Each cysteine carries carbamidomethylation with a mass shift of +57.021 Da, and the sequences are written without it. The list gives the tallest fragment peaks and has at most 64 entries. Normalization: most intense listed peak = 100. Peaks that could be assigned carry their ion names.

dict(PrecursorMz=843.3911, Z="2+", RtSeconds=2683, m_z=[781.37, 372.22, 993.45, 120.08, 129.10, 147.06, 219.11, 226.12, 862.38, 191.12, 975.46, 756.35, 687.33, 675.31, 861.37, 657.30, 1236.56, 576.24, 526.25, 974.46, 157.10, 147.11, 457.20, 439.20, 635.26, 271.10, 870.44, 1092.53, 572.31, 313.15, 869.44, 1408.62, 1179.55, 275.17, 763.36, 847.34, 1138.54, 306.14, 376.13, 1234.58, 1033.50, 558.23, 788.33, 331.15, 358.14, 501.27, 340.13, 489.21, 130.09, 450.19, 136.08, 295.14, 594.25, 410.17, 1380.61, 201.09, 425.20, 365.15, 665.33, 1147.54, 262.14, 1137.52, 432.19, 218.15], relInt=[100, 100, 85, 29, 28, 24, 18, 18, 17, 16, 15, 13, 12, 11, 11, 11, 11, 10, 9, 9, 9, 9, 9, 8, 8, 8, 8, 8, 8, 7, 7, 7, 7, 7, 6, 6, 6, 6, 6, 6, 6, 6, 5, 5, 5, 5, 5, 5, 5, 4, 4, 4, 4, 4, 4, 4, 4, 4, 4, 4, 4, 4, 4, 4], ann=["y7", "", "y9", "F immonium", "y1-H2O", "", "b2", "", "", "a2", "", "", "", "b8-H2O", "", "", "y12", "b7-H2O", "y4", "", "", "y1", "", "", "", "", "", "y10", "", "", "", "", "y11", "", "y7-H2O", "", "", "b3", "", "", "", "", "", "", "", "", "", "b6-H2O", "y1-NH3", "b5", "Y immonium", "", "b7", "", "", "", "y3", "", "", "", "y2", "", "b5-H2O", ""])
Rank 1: FASGSGSVPDPGTTYDK, probable, 90%
Modified residues: none
Calculated monoisotopic mass: 1684.7580 Da
Matched intensity: 48%
Bonds covered: 11 of 16
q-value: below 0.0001
Protein match: Uncharacterized Protein (Esi_0271_0039, D8LJU3)
Protein positions: 107-123
Measured neutral mass: 1684.768 Da
Stretches of unproven order: F1-A2, G4-S5, P9-D10, P11-T13

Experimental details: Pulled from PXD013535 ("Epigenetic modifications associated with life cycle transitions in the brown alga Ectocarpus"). The sample was taken from Ectocarpus siliculosus. Conditions of this sample: strain: Ec32; material: histones from isolated nuclei; extract: acid-extracted histones, SDS-PAGE gel band, protease digest. The peptides result from digestion with trypsin. Instrument = Q Exactive HF-X; fragmentation = HCD.